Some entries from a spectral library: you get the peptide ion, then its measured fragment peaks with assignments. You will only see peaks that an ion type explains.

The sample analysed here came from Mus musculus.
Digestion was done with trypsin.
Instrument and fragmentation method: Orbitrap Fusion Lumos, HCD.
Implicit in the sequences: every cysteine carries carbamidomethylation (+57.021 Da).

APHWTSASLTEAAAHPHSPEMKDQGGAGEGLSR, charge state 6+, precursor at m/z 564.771
(173.128, 33) internal SL-CO
(175.119, 25) y1
(201.123, 16) internal SL
(203.102, 21) internal TE-CO
(231.097, 25) internal TE
(235.119, 22) internal PH
(262.151, 53) y2
(375.235, 16) y3
(432.257, 100) y4
(561.296, 20) y5
(618.315, 36) y6
(662.306, 18) b6-H2O
(680.319, 18) b6
(735.016, 50) y22³⁺
(751.357, 25) b7
(766.358, 19) b15²⁺
(778.034, 22) y23³⁺
(803.395, 26) y9
(811.709, 19) y24³⁺
(812.047, 33) y24³⁺ isotope
(820.374, 28) b8-H2O
(838.387, 27) b8
(926.935, 23) b18²⁺
(1046.475, 17) y11
Est. probability: 99%

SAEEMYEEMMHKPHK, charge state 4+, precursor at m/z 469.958
(159.076, 64) b2
(201.087, 15) internal AE
(231.098, 24) internal EE-CO
(233.095, 17) internal EM-CO
(235.119, 49) internal PH
(241.082, 39) internal EE-H2O
(259.092, 74) internal EE
(261.090, 15) internal EM
(265.118, 30) internal YE-CO
(266.161, 55) y2-H2O
(284.171, 34) y2
(288.119, 54) b3
(293.113, 31) internal YE
(363.214, 49) y3-H2O
(372.123, 19) internal EEM-H2O
(381.225, 100) y3
(390.134, 27) internal EEM
(399.151, 19) b4-H2O
(417.163, 79) b4
(422.156, 16) internal YEE
(454.734, 31) y7²⁺
(500.271, 19) internal HKPH
(509.320, 32) y4
(510.249, 28) y8-H2O²⁺
(519.255, 22) y8²⁺
(574.772, 55) y9-H2O²⁺
(583.776, 50) y9²⁺
(646.379, 31) y5
(665.309, 36) y10²⁺
(777.419, 29) y6
(908.463, 16) y7
Est. probability: 99%